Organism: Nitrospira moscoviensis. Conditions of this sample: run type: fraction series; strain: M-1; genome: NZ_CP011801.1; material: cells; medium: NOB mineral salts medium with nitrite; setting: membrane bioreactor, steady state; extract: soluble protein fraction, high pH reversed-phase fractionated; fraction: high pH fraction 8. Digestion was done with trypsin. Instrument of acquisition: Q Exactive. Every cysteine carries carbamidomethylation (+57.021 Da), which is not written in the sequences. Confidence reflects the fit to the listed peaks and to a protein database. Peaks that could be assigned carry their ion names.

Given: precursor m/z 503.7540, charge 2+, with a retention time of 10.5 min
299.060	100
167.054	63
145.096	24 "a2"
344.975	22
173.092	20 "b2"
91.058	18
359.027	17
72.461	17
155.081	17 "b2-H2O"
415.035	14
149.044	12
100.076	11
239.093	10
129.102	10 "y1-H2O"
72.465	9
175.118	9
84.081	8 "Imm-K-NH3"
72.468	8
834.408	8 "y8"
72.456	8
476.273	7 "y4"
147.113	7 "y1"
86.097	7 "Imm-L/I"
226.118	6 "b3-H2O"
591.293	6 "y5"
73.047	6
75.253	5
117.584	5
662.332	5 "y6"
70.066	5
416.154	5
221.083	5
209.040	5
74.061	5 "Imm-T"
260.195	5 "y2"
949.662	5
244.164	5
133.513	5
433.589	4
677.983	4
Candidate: ATATADSELK
How sure: very high
Modifications: none
Chemical formula: C41H71N11O18
Precursor mass error: -4.4 ppm
Bonds covered: 6 of 9
Protein's organism: Nitrospira moscoviensis
Measured neutral mass: 1005.493 Da
Stretches of unproven order: A1-T2, A3-T4, S7-E8